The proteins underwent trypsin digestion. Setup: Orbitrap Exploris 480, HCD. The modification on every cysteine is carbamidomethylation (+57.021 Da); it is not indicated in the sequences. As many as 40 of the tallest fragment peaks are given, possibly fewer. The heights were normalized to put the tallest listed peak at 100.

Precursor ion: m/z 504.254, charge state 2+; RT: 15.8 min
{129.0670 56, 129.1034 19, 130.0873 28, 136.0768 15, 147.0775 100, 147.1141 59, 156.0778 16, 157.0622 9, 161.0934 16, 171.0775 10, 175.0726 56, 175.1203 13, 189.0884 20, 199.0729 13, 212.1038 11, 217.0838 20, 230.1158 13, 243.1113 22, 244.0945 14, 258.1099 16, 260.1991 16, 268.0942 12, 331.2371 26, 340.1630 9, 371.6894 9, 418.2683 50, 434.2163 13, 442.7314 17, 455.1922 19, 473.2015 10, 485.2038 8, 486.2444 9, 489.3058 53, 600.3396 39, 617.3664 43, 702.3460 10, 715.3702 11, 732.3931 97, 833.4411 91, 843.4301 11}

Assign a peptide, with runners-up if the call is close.
SSTDQASAIK, 0.99

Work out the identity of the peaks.
129.1034 -> y1-H2O, 130.0873 -> y1-NH3, 147.0775 -> a2, 147.1141 -> y1, 157.0622 -> b2-H2O, 161.0934 -> internal-ST-CO, 171.0775 -> internal-ST-H2O, 175.0726 -> b2, 189.0884 -> internal-ST, 199.0729 -> internal-TD-H2O, 212.1038 -> internal-ASA-H2O, 217.0838 -> internal-TD, 230.1158 -> internal-ASA, 244.0945 -> internal-DQ, 258.1099 -> b3-H2O, 260.1991 -> y2, 331.2371 -> y3, 418.2683 -> y4, 489.3058 -> y5, 600.3396 -> y6-NH3, 617.3664 -> y6, 715.3702 -> y7-NH3, 732.3931 -> y7, 833.4411 -> y8

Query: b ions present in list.
b2.